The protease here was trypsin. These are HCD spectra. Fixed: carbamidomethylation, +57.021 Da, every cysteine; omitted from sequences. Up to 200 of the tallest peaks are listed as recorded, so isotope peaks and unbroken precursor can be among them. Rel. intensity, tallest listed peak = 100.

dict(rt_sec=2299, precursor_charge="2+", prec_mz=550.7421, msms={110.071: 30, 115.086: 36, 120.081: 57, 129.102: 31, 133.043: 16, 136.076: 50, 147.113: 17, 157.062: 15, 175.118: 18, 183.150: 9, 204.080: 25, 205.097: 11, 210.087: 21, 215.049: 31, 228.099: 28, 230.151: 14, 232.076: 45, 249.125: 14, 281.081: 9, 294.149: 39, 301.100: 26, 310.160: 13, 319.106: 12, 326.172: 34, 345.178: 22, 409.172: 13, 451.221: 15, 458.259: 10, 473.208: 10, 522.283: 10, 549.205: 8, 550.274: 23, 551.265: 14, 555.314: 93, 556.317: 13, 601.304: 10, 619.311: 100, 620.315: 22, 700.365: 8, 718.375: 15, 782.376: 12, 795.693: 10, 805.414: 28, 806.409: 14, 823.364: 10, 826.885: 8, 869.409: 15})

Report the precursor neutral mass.
That works out to 1099.470 Da: (m/z − 1.00728) × 2.

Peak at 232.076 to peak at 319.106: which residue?
The spacing of 87.030 matches serine (S), whose residue mass is 87.032.

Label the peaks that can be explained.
[(619.311, "y5"), (555.314, "y5-CH4SO"), (136.076, "imm Y"), (232.076, "b2"), (294.149, "y2"), (326.172, "internal-PLD"), (129.102, "y1-H2O"), (805.414, "y7-CH4SO"), (301.100, "b3-H2O"), (204.080, "a2"), (620.315, "y5 M+1"), (345.178, "y3-CH4SO"), (147.113, "y1"), (133.043, "imm C(cam)"), (718.375, "y6-CH4SO"), (869.409, "y7"), (230.151, "y2-CH4SO"), (409.172, "y3"), (310.160, "y5(2+)"), (556.317, "y5-CH4SO M+1"), (782.376, "y6"), (319.106, "b3"), (458.259, "y4-CH4SO"), (473.208, "internal-PLDM(+15.99)"), (601.304, "y5-H2O")]

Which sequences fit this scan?
ACSYPLDM(+15.99)K
Confidence: 0.99

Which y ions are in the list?
y1, y2, y3, y5, y6 and y7.